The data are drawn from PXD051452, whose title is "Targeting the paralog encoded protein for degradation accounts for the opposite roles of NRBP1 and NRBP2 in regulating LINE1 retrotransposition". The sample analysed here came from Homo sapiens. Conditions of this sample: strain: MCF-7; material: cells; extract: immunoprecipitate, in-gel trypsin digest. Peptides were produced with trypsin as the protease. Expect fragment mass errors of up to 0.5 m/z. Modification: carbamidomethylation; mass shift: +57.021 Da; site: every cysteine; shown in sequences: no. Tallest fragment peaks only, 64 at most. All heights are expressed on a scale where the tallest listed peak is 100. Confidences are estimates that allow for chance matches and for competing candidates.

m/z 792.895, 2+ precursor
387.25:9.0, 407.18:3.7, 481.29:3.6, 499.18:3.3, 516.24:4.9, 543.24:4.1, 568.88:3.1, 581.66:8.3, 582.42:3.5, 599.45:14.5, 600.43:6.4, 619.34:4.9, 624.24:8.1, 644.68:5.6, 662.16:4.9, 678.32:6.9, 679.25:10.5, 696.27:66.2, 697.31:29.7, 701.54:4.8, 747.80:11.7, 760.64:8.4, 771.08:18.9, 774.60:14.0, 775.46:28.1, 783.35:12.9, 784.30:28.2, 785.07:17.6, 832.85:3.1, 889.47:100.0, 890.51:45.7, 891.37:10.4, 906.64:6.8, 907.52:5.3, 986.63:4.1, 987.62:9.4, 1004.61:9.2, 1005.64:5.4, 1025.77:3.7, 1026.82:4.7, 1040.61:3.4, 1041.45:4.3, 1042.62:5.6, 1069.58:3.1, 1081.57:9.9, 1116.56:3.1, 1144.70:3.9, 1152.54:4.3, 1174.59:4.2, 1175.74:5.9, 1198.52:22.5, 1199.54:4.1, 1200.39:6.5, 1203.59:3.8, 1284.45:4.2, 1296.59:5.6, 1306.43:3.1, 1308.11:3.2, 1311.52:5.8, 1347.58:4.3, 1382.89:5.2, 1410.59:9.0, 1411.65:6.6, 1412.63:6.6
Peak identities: 387.25 is y3 | 516.24 is y4 | 889.47 is y7 | 1004.61 is y8 | 696.27 is b5 | 1069.58 is b8 | 1198.52 is b9 | 1311.52 is b10 | 1410.59 is b11 | 986.63 is y8-H2O | 987.62 is y8-NH3 | 407.18 is b3-H2O | 678.32 is b5-H2O | 1041.45 is a8 | 679.25 is b5-NH3 or y5 | 775.46 is y6-NH3 or b6-H2O | 697.31 is b5 iso1 | 890.51 is y7 iso1 | 1005.64 is y8 iso1 | 1199.54 is b9 iso1 | 1411.65 is b11 iso1
Possible identities:
- CTYRDPLYEIVR - 99%
Elemental formula: C70H109N19O21S
Backbone bonds with an ion: 6 of 11
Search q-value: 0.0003
Protein: Activity-dependent neuroprotector homeobox protein (ADNP, Q9H2P0)
Position in protein: 170-181
Species: Homo sapiens
Observed mass: 1583.775 Da
Residues the ladder does not order: C1-R4, P6-Y8